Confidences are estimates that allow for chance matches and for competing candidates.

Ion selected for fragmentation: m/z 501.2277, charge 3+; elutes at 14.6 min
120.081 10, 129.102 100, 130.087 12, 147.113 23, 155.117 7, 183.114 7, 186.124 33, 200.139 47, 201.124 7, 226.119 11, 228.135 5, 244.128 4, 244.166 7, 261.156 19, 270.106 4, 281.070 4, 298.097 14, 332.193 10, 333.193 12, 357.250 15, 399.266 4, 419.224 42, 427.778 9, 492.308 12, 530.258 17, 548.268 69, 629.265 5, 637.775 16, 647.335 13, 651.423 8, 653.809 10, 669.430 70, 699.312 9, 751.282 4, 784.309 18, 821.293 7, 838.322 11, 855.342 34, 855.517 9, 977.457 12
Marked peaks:
147.11	y1 +K
261.16	y2 +N
332.19	y3 +A
419.22	y4 +S
548.27	y5 +E
647.34	y6 +V
977.46	y10
637.78	y12 2+ +C(+57.02)H
228.14	b2 +NI
784.31	b7
855.34	b8 +A
129.10	y1-H2O
130.09	y1-NH3
244.13	y2-NH3
530.26	y5-H2O
629.27	y12-NH3 2+
838.32	b8-NH3
200.14	a2
298.10	internal-C(+57.02)H
First choice: NIC(+57.02)HGSDAVESANK
Estimated probability: 0.99
Molecular formula: C59H96N20O24S
Error: -1.0 ppm
Bonds covered: 9 of 13
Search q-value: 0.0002
From protein: Nucleoside diphosphate kinase (PSYICH_LOCUS7384, A0A9P0CVI2)
Position in protein: 174-187
Species: Psylliodes chrysocephalus
Neutral mass: 1500.661 Da
Residues the ladder does not order: N1-I2, C3-H4, G5-D7

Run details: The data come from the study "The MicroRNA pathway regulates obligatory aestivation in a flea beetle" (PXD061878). The sample was taken from Psylliodes chrysocephalus. Experimental condition: material: whole body, adult females (pool of 4). Digested with trypsin. Mass spectrometer Q Exactive, fragmentation HCD.